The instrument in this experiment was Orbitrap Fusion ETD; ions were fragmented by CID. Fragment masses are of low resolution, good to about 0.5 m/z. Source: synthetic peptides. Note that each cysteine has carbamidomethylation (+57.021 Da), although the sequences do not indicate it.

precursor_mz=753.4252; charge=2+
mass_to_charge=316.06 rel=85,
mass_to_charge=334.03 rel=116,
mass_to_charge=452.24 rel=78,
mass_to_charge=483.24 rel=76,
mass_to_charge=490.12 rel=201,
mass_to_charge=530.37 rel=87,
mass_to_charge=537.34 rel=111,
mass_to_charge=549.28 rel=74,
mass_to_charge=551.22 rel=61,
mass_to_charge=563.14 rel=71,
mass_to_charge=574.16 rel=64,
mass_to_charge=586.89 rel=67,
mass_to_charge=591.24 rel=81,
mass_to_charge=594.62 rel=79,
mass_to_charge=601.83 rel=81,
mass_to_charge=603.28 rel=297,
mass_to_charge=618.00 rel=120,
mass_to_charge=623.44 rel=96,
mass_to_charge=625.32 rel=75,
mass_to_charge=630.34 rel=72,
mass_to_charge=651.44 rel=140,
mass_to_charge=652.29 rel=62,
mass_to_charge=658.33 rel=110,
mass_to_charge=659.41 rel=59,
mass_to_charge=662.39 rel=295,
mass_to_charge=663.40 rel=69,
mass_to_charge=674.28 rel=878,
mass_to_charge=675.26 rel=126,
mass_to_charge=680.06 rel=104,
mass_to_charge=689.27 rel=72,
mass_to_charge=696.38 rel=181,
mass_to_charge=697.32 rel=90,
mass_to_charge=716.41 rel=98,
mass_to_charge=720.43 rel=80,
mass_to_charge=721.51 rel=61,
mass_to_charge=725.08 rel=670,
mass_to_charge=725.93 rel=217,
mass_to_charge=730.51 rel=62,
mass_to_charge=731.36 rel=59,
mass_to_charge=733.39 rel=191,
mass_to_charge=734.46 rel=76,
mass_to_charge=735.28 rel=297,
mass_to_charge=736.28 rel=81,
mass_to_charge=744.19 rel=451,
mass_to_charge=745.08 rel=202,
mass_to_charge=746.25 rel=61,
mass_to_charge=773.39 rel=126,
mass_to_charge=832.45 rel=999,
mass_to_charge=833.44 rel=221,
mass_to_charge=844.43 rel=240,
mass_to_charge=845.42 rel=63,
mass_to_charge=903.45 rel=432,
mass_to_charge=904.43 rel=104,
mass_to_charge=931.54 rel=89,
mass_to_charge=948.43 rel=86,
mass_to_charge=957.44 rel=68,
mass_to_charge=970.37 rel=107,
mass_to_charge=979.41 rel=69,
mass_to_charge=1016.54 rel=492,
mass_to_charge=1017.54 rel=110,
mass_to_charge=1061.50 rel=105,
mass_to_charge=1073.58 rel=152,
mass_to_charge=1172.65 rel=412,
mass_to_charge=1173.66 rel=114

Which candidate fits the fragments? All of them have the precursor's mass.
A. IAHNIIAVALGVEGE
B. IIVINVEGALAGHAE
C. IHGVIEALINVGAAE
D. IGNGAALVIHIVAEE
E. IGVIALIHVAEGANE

(A)

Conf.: high
Annotated peaks: y3-H2O 316.06 | y3 334.03 | b9 2+ 452.24 | y5 490.12 | b11 2+ 537.34 | b5 549.28 | b12 2+ 586.89 | y6 603.28 | b13 2+ 651.44 | b6 662.39 | b6 iso1 663.40 | y7 674.28 | y7 iso1 675.26 | b14 2+ 680.06 | b7-NH3 716.41 | b7 733.39 | b7 iso1 734.46 | precursor-H2O 2+ 744.19 | y8 773.39 | b8 832.45 | b8 iso1 833.44 | y9 844.43 | y9 iso1 845.42 | b9 903.45 | b9 iso1 904.43 | y10 957.44 | b10 1016.54 | b10 iso1 1017.54 | b11 1073.58 | b12 1172.65 | b12 iso1 1173.66